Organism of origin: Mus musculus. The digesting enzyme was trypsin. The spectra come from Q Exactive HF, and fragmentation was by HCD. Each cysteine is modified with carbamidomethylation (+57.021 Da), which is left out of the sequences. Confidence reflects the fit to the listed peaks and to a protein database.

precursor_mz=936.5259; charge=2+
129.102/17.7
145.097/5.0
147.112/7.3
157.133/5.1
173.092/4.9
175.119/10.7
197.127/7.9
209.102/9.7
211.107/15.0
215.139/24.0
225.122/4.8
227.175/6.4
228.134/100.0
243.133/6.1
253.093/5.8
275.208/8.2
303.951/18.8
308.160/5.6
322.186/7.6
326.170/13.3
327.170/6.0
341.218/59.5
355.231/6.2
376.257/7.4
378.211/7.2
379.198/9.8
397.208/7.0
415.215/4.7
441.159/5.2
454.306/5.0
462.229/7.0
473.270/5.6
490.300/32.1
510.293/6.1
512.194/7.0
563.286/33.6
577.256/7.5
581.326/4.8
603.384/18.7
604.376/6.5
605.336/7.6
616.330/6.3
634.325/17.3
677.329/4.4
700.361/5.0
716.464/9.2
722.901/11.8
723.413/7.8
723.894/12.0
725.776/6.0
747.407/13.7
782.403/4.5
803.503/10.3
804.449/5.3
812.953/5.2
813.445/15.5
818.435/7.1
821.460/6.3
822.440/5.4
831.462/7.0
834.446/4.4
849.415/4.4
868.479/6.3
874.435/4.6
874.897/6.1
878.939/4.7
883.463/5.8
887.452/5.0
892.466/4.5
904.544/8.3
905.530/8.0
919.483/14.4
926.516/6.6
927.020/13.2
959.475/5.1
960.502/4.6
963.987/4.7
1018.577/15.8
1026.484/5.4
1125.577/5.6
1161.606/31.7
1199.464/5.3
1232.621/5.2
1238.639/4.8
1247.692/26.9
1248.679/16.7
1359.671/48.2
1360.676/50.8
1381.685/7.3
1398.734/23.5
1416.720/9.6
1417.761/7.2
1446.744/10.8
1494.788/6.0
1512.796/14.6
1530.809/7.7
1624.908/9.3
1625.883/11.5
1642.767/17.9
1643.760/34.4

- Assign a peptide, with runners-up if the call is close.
    INLFHTQNTSLLSQKK | 0.90

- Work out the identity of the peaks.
  147.11 y1
275.21 y2
490.30 y4
603.38 y5
716.46 y6
803.50 y7
904.54 y8
1018.58 y9
1247.69 y11
228.13 b2
341.22 b3
129.10 y1-H2O
473.27 y4-NH3
211.11 b2-NH3